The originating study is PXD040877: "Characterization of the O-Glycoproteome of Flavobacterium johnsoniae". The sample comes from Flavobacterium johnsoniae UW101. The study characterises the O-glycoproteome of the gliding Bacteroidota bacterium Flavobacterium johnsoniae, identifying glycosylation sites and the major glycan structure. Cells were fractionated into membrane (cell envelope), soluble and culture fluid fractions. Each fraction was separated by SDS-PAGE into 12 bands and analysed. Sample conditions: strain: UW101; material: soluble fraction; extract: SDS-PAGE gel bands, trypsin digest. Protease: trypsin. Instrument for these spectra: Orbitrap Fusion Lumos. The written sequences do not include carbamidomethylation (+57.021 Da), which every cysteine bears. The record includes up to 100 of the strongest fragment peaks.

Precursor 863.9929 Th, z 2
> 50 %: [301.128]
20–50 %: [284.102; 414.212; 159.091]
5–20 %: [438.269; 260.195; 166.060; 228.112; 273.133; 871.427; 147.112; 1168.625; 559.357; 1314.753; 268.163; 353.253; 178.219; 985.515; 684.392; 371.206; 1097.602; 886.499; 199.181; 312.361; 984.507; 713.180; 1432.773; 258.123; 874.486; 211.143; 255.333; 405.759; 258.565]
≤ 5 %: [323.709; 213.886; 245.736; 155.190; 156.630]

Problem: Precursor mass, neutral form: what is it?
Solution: Evaluating 2 × (m/z − 1.00728) gives 1725.971 Da.

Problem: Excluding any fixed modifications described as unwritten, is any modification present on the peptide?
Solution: No, nothing to report.

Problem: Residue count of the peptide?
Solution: The peptide is 15 residues long.

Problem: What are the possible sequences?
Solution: YHLGADTLLLAWILK
Conf.: very high, 99%
Other contenders: none in contention

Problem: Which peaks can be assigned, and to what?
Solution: 301.128 [b_2], 414.212 [b_3], 159.091 [immonium W], 260.195 [y_2], 273.133 [a_2], 871.427 [b_8], 147.112 [y_1], 1168.625 [b_11], 559.357 [y_4], 371.206 [int. LAW], 1097.602 [b_10], 984.507 [b_9], 258.123 [int. AW]

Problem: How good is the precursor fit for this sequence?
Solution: The theoretical m/z is 863.9982, which gives an error of -6.1 ppm.

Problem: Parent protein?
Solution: Aldo/keto reductase (Fjoh_0714, A5FM22), residues 230 to 244.